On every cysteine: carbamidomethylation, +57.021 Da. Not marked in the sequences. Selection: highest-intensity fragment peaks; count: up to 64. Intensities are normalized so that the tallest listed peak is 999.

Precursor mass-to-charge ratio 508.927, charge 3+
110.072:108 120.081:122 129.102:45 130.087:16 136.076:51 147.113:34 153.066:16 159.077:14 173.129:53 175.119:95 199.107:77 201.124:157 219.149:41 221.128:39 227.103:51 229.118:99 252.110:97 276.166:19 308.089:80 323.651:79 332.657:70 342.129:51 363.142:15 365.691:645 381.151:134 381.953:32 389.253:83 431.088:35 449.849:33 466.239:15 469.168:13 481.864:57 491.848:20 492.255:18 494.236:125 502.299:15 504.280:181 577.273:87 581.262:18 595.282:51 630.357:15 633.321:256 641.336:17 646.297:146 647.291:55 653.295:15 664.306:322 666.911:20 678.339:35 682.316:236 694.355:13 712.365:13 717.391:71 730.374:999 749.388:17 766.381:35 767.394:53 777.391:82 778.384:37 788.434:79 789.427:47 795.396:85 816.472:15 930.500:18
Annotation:
imm H: 110.072
SL-CO internal: 173.129
y1+: 175.119
PE-CO internal: 199.107
SL internal: 201.124
PE internal: 227.103
DL internal: 229.118
b2+: 252.110
y2+: 276.166
b6-H2O++: 332.657
PED internal: 342.129
b3-H2O+: 363.142
y6++: 365.691
b3+: 381.151
y3+: 389.253
a4+: 466.239
b4+: 494.236
y4+: 504.280
b5-H2O+: 577.273
b5+: 595.282
y5+: 633.321
b6-H2O+: 664.306
b6+: 682.316
y12++: 694.355
y6-H2O+: 712.365
y6+: 730.374
b7-H2O+: 777.391
b7-NH3+: 778.384
b7+: 795.396
y8+: 930.500
Candidate sequences: {"HNELTSLPEDLTR": "confident, 99%"}
Elemental formula: C64H105N19O24
Explained intensity: 75%
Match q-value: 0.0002

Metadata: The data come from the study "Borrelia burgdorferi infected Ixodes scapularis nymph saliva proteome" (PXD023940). Conditions of this sample: organism: Ixodes scapularis; material: saliva. The digesting enzyme was trypsin. The experiment used Q Exactive as its mass spectrometer.